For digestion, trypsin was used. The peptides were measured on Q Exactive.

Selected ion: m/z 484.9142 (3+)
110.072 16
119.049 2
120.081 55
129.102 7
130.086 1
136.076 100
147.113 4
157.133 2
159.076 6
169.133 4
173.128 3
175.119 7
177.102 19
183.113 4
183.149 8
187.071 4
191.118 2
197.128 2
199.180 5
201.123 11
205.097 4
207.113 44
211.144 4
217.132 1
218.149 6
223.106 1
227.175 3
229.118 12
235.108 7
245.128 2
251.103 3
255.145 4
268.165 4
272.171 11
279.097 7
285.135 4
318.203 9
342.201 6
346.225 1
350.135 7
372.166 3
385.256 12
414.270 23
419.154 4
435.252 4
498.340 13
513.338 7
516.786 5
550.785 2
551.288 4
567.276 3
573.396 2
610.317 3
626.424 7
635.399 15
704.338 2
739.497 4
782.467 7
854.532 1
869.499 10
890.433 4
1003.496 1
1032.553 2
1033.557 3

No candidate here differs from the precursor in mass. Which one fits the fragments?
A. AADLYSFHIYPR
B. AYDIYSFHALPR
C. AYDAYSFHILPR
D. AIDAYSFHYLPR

Pick C, AYDAYSFHILPR.

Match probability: 99%
Peak assignments:
imm H: 110.072
imm F: 120.081
imm Y: 136.076
internal DA-CO: 159.076
y1+: 175.119
internal LP-CO: 183.149
internal DA: 187.071
internal IL-CO: 199.180
a2+: 207.113
internal LP: 211.144
internal YS-CO: 223.106
internal IL: 227.175
b2+: 235.108
internal YS: 251.103
y2-NH3+: 255.145
y2+: 272.171
internal YD: 279.097
internal FH: 285.135
y5++: 318.203
b3+: 350.135
internal SFH: 372.166
y3+: 385.256
y7++: 435.252
y4+: 498.340
y8++: 516.786
y5+: 635.399
y6+: 782.467
y7+: 869.499
y8+: 1032.553